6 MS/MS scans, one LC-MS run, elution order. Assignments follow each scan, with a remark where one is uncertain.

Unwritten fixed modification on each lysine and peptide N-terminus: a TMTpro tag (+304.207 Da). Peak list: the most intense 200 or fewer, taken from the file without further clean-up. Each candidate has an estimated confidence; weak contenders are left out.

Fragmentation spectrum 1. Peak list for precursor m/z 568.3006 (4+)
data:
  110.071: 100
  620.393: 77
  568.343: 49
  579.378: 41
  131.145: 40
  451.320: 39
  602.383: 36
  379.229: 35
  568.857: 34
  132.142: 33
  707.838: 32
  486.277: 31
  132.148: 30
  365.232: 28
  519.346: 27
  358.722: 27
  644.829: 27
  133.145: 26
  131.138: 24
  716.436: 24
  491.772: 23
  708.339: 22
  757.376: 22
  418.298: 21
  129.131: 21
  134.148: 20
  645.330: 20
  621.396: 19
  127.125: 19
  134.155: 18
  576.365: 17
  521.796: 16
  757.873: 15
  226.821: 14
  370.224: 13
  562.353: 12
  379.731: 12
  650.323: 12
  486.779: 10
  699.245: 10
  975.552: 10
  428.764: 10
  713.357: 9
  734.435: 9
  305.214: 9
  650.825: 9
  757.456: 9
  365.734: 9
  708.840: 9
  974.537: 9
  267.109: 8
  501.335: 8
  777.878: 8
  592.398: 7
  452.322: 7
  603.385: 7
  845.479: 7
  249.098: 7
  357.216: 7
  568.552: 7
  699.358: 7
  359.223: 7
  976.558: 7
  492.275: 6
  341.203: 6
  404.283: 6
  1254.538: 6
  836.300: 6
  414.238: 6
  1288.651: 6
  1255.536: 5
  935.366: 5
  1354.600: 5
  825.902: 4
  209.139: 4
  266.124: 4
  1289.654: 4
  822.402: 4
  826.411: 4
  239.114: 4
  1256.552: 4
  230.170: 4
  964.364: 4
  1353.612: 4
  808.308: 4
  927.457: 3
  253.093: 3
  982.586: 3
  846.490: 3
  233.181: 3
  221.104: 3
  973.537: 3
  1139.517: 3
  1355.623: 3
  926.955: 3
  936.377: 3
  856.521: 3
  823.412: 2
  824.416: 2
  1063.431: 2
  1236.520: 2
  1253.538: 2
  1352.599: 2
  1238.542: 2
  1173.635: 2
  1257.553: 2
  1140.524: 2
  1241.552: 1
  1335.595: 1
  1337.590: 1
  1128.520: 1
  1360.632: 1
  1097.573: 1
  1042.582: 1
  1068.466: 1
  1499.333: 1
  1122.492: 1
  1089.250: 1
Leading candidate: LTTHVDAMDHEHQK
ID confidence: 99%
Formula: C85[13C]14H158N24[15N]4O30S
Mass error: -1.7 ppm
Cleavages seen: 13 of 13
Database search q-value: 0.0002
Fragment ions:
- 110.071: immonium H
- 127.125: tag reporter
- 129.131: tag reporter
- 131.138: tag reporter
- 131.145: tag reporter
- 132.142: tag reporter
- 132.148: tag reporter
- 133.145: tag reporter
- 134.148: tag reporter
- 134.155: tag reporter
- 221.104: TH-H2O internal
- 239.114: TH internal
- 249.098: HE-H2O internal
- 253.093: DH internal
- 266.124: HQ internal
- 267.109: HE internal
- 305.214: intact tag
- 358.722: y3++
- 359.223: y3++ iso1
- 370.224: b4-H2O++
- 379.229: b4++
- 379.731: b4++ iso1
- 414.238: y4-H2O++
- 418.298: b1
- 428.764: b5++
- 451.320: y1
- 452.322: y1 iso1
- 486.277: b6++
- 486.779: b6++ iso1
- 491.772: y5++
- 492.275: y5++ iso1
- 501.335: b2-H2O
- 519.346: b2
- 521.796: b7++
- 562.353: y2-NH3
- 579.378: y2
- 592.398: a3
- 602.383: b3-H2O
- 603.385: b3-H2O iso1
- 620.393: b3
- 621.396: b3 iso1
- 644.829: b9++
- 645.330: b9++ iso1
- 650.323: y8++
- 650.825: y8++ iso1
- 707.838: y9++
- 708.339: y9++ iso1
- 708.840: y9++ iso2
- 713.357: b10++
- 716.436: y3
- 757.376: y10++
- 757.456: b4
- 757.873: y10++ iso1
- 777.878: b11++
- 825.902: y11++
- 826.411: y11++ iso1
- 845.479: y4
- 846.490: y4 iso1
- 856.521: b5
- 926.955: y13++
- 927.457: y13++ iso1
- 1042.582: b7
- 1097.573: y6
- 1173.635: b8
- 1288.651: b9
- 1289.654: b9 iso1

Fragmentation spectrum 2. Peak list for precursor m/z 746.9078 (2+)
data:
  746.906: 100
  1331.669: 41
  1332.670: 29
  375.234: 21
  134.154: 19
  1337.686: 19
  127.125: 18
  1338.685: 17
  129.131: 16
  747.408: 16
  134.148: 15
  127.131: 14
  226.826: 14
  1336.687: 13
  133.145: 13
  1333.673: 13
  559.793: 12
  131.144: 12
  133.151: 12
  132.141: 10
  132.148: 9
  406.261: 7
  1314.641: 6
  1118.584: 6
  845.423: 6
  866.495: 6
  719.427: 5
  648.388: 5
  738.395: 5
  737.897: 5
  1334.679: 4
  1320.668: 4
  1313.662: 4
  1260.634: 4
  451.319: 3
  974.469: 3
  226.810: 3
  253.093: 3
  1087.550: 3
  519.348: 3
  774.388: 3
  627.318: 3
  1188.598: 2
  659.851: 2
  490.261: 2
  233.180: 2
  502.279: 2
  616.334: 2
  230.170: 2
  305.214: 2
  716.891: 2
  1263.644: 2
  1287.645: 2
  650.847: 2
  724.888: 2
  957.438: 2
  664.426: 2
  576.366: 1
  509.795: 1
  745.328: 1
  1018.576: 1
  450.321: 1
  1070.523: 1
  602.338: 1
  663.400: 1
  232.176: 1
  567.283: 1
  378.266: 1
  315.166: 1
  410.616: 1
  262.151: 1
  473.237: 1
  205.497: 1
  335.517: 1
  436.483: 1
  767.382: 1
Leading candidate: TIEAFHDLSR
ID confidence: 99%
Formula: C60[13C]7H106N16[15N]2O20
Mass error: +0.3 ppm
Cleavages seen: 9 of 9
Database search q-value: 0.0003
Fragment ions:
- 127.125: tag reporter
- 127.131: tag reporter
- 129.131: tag reporter
- 131.144: tag reporter
- 132.141: tag reporter
- 132.148: tag reporter
- 133.145: tag reporter
- 133.151: tag reporter
- 134.148: tag reporter
- 134.154: tag reporter
- 253.093: HD internal
- 262.151: y2
- 305.214: intact tag
- 375.234: y3
- 378.266: a1
- 406.261: b1
- 473.237: y4-NH3
- 490.261: y4
- 502.279: b6++
- 519.348: b2
- 559.793: b7++
- 616.334: b8++
- 627.318: y5
- 648.388: b3
- 650.847: b9-H2O++
- 659.851: b9++
- 719.427: b4
- 737.897: parent-H2O++
- 738.395: parent-NH3++
- 746.906: parent++
- 747.408: parent++ iso1
- 774.388: y6
- 845.423: y7
- 866.495: b5
- 957.438: y8-NH3
- 974.469: y8
- 1070.523: y9-NH3
- 1087.550: y9
- 1118.584: b7

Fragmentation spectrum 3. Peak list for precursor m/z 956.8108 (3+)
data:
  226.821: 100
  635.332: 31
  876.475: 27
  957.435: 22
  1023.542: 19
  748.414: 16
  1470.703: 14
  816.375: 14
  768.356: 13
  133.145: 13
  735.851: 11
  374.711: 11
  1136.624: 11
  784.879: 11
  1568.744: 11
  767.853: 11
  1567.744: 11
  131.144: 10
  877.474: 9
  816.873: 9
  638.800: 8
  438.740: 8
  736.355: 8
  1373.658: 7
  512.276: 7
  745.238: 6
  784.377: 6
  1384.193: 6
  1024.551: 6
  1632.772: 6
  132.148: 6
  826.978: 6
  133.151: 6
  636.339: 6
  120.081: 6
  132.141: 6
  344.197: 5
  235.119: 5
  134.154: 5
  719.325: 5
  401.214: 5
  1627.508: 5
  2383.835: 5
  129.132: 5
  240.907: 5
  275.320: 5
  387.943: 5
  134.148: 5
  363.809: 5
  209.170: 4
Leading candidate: NSEIQFLTPPPHSYYEM[Oxidation]IPER
ID confidence: 70%
Could also be: NSEIQFLTPPPHSYYEM[Oxidation]LPER (prob. 20%)
Mass alone cannot separate the I and L versions.
Fragment ions under the best match:
- 120.081: immonium F
- 129.132: tag reporter
- 131.144: tag reporter
- 132.141: tag reporter
- 132.148: tag reporter
- 133.145: tag reporter
- 133.151: tag reporter
- 134.148: tag reporter
- 134.154: tag reporter
- 401.214: y3
- 635.332: b3
- 636.339: b3 iso1
- 719.325: y11++
- 735.851: y12-CH4SO++
- 736.355: y12-CH4SO++ iso1
- 748.414: b4
- 767.853: y12++
- 768.356: y12++ iso1
- 784.377: y13-CH4SO++
- 784.879: y13-CH4SO++ iso1
- 816.375: y13++
- 816.873: y13++ iso1
- 876.475: b5
- 877.474: b5 iso1
- 1023.542: b6
- 1024.551: b6 iso1
- 1136.624: b7
- 1470.703: y12-CH4SO
- 1567.744: y13-CH4SO
- 1568.744: y13-CH4SO iso1

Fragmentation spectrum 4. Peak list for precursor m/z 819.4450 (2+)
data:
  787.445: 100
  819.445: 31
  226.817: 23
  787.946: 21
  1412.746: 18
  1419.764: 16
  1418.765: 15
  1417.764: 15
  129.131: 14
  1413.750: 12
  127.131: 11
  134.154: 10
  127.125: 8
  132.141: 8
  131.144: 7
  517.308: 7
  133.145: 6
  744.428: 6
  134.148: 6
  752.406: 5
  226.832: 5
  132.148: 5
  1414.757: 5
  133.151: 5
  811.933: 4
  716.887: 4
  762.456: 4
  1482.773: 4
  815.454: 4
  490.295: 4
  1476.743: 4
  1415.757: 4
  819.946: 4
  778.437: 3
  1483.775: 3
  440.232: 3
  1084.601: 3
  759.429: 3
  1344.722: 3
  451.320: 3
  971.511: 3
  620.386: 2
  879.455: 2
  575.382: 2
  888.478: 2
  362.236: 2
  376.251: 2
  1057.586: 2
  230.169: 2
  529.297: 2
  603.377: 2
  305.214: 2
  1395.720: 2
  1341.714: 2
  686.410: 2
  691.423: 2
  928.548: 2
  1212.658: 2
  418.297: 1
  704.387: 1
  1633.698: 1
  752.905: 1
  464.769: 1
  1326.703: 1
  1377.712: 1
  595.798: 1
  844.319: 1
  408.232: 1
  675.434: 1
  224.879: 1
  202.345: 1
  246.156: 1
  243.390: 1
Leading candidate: GQLM[Oxidation]EIESALAR
ID confidence: 90%
Formula: C63[13C]7H121N17[15N]2O23S
Mass error: -1.5 ppm
Cleavages seen: 7 of 11
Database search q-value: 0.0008
Fragment ions:
- 127.125: tag reporter
- 127.131: tag reporter
- 129.131: tag reporter
- 131.144: tag reporter
- 132.141: tag reporter
- 132.148: tag reporter
- 133.145: tag reporter
- 133.151: tag reporter
- 134.148: tag reporter
- 134.154: tag reporter
- 246.156: y2
- 305.214: intact tag
- 362.236: b1
- 490.295: b2
- 517.308: y5
- 575.382: a3
- 603.377: b3
- 686.410: b4-CH4SO
- 759.429: y7
- 787.445: parent-CH4SO++
- 787.946: parent-CH4SO++ iso1
- 815.454: b5-CH4SO
- 819.445: parent++
- 819.946: parent++ iso1
- 879.455: b5
- 888.478: y8
- 971.511: y9-CH4SO
- 1057.586: b7-CH4SO
- 1084.601: y10-CH4SO
- 1212.658: y11-CH4SO

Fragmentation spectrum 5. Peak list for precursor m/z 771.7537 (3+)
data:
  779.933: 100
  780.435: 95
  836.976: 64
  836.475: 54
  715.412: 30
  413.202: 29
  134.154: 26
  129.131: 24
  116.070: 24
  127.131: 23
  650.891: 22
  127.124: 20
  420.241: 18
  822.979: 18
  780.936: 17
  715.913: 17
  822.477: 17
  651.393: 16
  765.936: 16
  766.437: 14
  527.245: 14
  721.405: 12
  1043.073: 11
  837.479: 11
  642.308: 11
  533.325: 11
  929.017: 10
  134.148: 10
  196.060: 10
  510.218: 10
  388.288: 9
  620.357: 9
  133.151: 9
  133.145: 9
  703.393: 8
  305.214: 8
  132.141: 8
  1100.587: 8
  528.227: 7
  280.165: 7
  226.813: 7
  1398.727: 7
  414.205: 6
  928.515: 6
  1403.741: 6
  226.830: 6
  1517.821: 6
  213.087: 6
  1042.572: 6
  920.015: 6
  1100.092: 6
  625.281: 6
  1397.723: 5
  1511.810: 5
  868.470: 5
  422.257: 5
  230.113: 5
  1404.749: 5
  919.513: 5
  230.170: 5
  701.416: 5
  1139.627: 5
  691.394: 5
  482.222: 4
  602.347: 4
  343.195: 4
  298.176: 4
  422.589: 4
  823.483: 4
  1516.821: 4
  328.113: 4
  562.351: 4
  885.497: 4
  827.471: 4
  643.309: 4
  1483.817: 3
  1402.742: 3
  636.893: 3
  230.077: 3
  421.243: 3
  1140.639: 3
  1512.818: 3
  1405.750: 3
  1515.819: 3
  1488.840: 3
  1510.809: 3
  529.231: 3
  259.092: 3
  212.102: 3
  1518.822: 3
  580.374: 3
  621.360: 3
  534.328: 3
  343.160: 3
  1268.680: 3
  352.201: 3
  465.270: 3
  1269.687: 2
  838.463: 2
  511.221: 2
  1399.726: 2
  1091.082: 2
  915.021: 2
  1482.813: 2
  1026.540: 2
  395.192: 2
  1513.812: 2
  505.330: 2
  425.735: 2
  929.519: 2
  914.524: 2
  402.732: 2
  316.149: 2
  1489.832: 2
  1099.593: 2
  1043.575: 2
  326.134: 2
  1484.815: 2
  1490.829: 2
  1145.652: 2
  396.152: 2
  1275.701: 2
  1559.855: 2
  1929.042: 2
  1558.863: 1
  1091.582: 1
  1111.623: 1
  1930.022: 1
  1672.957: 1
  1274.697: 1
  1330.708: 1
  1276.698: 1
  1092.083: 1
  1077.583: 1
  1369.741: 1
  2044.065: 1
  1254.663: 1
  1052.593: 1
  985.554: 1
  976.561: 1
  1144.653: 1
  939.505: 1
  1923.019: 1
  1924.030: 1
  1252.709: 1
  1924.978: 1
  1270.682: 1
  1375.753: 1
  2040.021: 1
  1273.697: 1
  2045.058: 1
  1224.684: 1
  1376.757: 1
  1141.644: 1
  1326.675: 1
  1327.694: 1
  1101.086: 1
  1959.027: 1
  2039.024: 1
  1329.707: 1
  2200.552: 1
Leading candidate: DISTFKEELPSLDNP
ID confidence: 99%
Formula: C91[13C]14H167N19[15N]4O34
Mass error: -0.2 ppm
Cleavages seen: 12 of 14
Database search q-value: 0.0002
Fragment ions:
- 116.070: y1
- 127.124: tag reporter
- 127.131: tag reporter
- 129.131: tag reporter
- 132.141: tag reporter
- 133.145: tag reporter
- 133.151: tag reporter
- 134.148: tag reporter
- 134.154: tag reporter
- 212.102: y2-H2O
- 213.087: y2-NH3
- 230.077: DN internal
- 230.113: y2
- 259.092: EE internal
- 280.165: LPS-H2O internal
- 298.176: LPS internal
- 305.214: intact tag
- 316.149: SLD internal
- 328.113: y3-NH3
- 343.160: LDN internal
- 413.202: PSLD internal
- 414.205: PSLD internal iso1
- 420.241: b1
- 421.243: b1 iso1
- 505.330: a2
- 527.245: y5-H2O
- 528.227: y5-NH3
- 529.231: y5-NH3 iso1
- 533.325: b2
- 534.328: b2 iso1
- 562.351: KE internal
- 580.374: FK internal
- 602.347: b3-H2O
- 620.357: b3
- 621.360: b3 iso1
- 625.281: y6-NH3
- 642.308: y6
- 643.309: y6 iso1
- 650.891: b6++
- 651.393: b6++ iso1
- 691.394: KEE internal
- 703.393: b4-H2O
- 715.412: b7++
- 715.913: b7++ iso1
- 721.405: b4
- 779.933: b8++
- 780.435: b8++ iso1
- 780.936: b8++ iso2
- 827.471: b9-H2O++
- 836.475: b9++
- 836.976: b9++ iso1
- 837.479: b9++ iso2
- 838.463: FKEE internal
- 868.470: b5
- 919.513: b11-H2O++
- 920.015: b11-H2O++ iso1
- 928.515: b11++
- 929.017: b11++ iso1
- 929.519: b11++ iso2
- 1042.572: b13++
- 1043.073: b13++ iso1
- 1043.575: b13++ iso2
- 1091.082: b14-NH3++
- 1091.582: b14-NH3++ iso1
- 1092.083: b14-NH3++ iso2
- 1099.593: b14++
- 1558.863: b8
- 1559.855: b8 iso1

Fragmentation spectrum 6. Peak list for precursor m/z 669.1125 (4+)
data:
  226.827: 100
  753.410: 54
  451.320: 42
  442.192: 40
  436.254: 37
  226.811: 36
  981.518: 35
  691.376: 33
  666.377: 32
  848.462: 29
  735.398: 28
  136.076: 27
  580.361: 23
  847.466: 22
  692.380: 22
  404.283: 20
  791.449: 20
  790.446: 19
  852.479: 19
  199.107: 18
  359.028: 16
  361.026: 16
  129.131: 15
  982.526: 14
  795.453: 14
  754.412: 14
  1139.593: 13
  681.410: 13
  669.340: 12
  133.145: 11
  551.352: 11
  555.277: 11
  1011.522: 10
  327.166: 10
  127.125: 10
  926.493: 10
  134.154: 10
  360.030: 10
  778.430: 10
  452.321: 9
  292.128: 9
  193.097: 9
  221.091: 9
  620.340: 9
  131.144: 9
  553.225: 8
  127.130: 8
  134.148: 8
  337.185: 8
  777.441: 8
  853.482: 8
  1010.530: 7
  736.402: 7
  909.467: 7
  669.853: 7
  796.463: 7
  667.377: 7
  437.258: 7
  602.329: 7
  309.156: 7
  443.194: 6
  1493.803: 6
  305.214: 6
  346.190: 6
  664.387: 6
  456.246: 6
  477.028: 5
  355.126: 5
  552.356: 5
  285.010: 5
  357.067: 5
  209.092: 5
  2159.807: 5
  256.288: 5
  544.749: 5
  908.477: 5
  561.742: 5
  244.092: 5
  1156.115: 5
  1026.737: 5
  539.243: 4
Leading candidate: VFDSVEPTQDIVIMNTEK
ID confidence: 99%
Formula: C106[13C]14H195N23[15N]4O38S
Mass error: -0.7 ppm
Cleavages seen: 11 of 17
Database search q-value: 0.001
Fragment ions:
- 127.125: tag reporter
- 127.130: tag reporter
- 129.131: tag reporter
- 131.144: tag reporter
- 133.145: tag reporter
- 134.148: tag reporter
- 134.154: tag reporter
- 305.214: intact tag
- 309.156: PTQ-H2O internal
- 327.166: PTQ internal
- 404.283: b1
- 442.192: PTQD internal
- 443.194: PTQD internal iso1
- 451.320: y1
- 452.321: y1 iso1
- 456.246: QDIV internal
- 551.352: b2
- 552.356: b2 iso1
- 555.277: PTQDI internal
- 580.361: y2
- 664.387: y3-NH3
- 666.377: b3
- 667.377: b3 iso1
- 681.410: y3
- 735.398: b4-H2O
- 736.402: b4-H2O iso1
- 753.410: b4
- 754.412: b4 iso1
- 777.441: y4-H2O
- 778.430: y4-NH3
- 795.453: y4
- 796.463: y4 iso1
- 852.479: b5
- 853.482: b5 iso1
- 908.477: y5-H2O
- 909.467: y5-NH3
- 926.493: y5
- 981.518: b6
- 982.526: b6 iso1

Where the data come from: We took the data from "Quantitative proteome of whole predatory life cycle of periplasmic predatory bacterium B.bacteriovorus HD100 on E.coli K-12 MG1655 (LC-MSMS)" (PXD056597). The specimen is from Bdellovibrio bacteriovorus HD100. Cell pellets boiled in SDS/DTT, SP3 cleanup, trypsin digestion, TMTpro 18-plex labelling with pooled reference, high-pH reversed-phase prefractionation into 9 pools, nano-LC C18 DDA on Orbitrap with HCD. Sample details: strain: HD100 and K-12 MG1655; material: cell pellet; genotype: wild type; medium: Ca/HEPES buffer. The sample was digested using trypsin. Mass spectrometer: Orbitrap Fusion Lumos.